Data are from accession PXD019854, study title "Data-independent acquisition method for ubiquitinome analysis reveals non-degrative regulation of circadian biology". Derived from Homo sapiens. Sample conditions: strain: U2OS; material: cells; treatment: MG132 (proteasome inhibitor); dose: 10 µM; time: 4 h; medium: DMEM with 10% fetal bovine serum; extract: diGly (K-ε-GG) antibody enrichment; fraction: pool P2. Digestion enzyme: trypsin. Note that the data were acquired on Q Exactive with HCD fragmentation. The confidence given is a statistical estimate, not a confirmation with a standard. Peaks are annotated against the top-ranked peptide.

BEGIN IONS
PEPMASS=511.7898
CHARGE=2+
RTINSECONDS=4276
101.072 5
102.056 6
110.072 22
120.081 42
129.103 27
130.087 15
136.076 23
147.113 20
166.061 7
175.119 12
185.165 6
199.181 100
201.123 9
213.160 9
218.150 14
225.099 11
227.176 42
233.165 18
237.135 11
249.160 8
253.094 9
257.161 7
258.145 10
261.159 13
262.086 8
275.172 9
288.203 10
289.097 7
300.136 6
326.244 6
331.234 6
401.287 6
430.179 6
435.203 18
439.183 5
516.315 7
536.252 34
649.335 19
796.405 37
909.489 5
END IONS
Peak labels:
| m/z | ion |
|---|---|
| 147.113 | y1 +K |
| 275.172 | y2 +Q |
| 435.203 | y3 +C[+57.0215] |
| 536.252 | y4 +T |
| 649.335 | y5 +L |
| 796.405 | y6 +F |
| 909.489 | y7 +L |
| 227.176 | b2 +LL |
| 129.103 | y1-18 |
| 130.087 | y1-17 |
| 257.161 | y2-18 |
| 258.145 | y2-17 |
| 199.181 | a2 |
| 233.165 | internal LF-28 |
| 261.159 | internal LF |
| 262.086 | internal TC[+57.0215] |
| 289.097 | internal C[+57.0215]Q |
| 101.072 | immonium Q |
| 120.081 | immonium F |
Match: LLFLTC[+57.0215]QK
Confidence in the match: 0.99
Modifications: carbamidomethylation on C6 | Formula: C47H79N11O12S | Monoisotopic mass: 1021.5630 Da | Precursor error: +2.0 ppm | Explained intensity: 69% | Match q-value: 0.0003 | Measured neutral mass: 1021.565 Da | Stretches of unproven order: none